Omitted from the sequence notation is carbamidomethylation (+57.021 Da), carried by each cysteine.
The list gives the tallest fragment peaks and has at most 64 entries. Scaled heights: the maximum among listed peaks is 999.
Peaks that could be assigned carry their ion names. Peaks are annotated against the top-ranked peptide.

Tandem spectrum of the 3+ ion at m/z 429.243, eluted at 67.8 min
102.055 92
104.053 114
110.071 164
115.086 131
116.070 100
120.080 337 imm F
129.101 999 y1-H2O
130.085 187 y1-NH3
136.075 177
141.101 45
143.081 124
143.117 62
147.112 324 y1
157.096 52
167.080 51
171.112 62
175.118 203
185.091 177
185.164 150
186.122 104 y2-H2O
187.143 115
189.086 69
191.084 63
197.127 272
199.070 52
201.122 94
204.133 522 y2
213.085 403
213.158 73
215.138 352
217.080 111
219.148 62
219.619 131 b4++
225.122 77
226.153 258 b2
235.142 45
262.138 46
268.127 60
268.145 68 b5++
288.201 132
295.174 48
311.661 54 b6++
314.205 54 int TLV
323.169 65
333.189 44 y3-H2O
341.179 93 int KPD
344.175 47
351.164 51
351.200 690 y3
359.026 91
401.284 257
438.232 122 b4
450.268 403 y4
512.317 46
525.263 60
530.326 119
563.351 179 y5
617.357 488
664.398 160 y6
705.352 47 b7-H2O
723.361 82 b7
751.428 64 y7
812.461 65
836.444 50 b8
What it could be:
  PKPDPSTLVFGK, 99%
Chemical formula: C60H96N14O17
Bonds covered: 9 of 11
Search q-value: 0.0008
Source protein: Branched-chain-amino-acid aminotransferase (BCAT2, A0A671XD21)
Precursor neutral mass: 1284.707 Da

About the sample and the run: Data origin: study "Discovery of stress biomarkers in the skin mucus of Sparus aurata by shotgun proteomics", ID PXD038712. The sample analysed here came from Sparus aurata. The sample: material: skin mucus; treatment: hypoxia. The proteins were cleaved with trypsin. MS instrument: Q Exactive.